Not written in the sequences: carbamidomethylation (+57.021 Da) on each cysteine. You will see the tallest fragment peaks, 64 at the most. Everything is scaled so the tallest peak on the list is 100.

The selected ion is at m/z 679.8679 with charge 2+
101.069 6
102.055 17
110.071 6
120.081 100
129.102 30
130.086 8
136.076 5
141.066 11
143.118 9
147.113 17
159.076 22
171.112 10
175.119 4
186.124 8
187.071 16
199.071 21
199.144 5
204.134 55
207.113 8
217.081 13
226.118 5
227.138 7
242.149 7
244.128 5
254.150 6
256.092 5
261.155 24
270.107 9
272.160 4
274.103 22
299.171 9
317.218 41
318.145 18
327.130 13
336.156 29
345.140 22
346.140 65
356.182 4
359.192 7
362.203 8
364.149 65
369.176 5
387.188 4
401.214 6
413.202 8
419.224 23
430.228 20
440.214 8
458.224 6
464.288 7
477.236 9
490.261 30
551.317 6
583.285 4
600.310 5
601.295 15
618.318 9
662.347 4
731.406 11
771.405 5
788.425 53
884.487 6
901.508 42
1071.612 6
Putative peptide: ASEGIIGLQAGTNK
Probability correct: 99%
Modified residues: none | Monoisotopic mass: 1357.7201 Da | Error: +0.8 ppm | Explained intensity: 45% | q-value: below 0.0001 | Residues the ladder does not order: A1-S2
Explained peaks:
102.06 immonium E
129.10 y1-H2O
130.09 y1-NH3
141.07 b2-H2O
147.11 y1
159.08 b2
244.13 y2-NH3
256.09 SEG-H2O internal
261.16 y2
270.11 b3-H2O
274.10 SEG internal
299.17 GLQ internal
327.13 b4-H2O
345.14 b4
362.20 y3
387.19 SEGI internal
401.21 y4-H2O
419.22 y4
430.23 a5
440.21 b5-H2O
458.22 b5
490.26 y5
600.31 y6-H2O
601.30 y6-NH3
618.32 y6
731.41 y7
771.41 y8-NH3
788.43 y8
884.49 y9-NH3
901.51 y9
1071.61 y11

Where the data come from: The sample under study is from Schistosoma mansoni. The sample: material: male posterior third (back end); time: adult, 45 days after mouse infection; sex: male. The proteins underwent trypsin digestion.